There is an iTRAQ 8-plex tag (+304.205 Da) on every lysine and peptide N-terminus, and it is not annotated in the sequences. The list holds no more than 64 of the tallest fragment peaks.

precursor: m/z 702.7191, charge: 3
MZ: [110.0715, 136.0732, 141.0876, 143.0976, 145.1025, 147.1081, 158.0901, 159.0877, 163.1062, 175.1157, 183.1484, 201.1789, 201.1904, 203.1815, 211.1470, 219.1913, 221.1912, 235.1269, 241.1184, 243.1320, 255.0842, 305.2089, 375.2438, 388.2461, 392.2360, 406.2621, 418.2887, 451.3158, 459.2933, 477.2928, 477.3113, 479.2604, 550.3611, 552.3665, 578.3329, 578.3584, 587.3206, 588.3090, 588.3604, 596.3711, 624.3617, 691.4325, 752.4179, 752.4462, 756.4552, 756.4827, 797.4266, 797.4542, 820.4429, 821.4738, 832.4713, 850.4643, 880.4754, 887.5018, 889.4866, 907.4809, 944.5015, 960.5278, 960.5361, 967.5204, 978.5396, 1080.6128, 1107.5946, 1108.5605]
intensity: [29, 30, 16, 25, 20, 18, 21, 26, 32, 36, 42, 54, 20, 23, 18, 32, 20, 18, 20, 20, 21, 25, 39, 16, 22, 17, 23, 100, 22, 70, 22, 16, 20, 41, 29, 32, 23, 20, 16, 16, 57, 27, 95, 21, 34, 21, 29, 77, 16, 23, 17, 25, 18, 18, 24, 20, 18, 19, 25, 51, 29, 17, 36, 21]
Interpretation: TAFQPLLSM(ox)PLPDSIR
Confidence: 0.99
Calculated monoisotopic mass: 2105.1498 Da; Bond coverage: 8 of 15; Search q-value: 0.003; Source protein: DUF515 domain-containing protein (TEU_02595, A0A097QS71); Neutral mass: 2105.135 Da; Order not shown by the fragments: P5-S8, P10-L11, P12-I15
Fragment ions:
mz,ion
175.1157,y(1)
587.3206,y(5)
797.4542,y(7)
944.5015,y(8)
406.2621,b(1)
477.2928,b(2)
624.3617,b(3)
752.4179,b(4)
158.0901,y(1)-17
967.5204,y(9)-64
459.2933,b(2)-18
596.3711,a(3)

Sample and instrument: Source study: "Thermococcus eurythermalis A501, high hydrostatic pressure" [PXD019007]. Origin (species): Thermococcus eurythermalis. The sample: strain: A501; material: cells; medium: Thermococcales rich medium; genome: CP008887-CP008888. The sample was digested using trypsin. MS used: TripleTOF 5600.